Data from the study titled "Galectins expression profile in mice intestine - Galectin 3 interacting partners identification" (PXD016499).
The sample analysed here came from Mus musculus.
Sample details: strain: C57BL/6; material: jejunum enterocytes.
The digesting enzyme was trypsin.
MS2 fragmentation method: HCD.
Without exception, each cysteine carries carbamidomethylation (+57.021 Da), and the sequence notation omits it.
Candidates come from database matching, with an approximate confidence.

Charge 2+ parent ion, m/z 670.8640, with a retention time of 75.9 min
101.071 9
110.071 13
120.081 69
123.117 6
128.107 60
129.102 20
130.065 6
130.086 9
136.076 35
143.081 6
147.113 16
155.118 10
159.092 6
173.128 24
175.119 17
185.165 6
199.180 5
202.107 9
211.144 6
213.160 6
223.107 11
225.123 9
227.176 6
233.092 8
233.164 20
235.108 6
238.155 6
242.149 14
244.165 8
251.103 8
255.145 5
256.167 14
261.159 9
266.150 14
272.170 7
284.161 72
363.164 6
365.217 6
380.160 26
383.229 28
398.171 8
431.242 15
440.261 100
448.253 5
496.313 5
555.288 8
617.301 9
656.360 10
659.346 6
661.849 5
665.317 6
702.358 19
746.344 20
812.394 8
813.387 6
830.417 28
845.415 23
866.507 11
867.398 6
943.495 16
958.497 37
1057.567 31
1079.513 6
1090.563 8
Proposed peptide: (+42.01)-IQVLVEADHFK (confidence 75%)
Labelled peaks: imm Q 101.071; imm H 110.071; imm F 120.081; a1 128.107; y1-H2O 129.102; y1-NH3 130.086; y1 147.113; int(VL-CO) 185.165; int(VL) 213.160; a2 256.167; b2-H2O 266.150; b2 284.161; b3-H2O 365.217; b3 383.229; y3 431.242; b4 496.313; y5 617.301; y6 746.344; y7 845.415; y8 958.497; y9 1057.567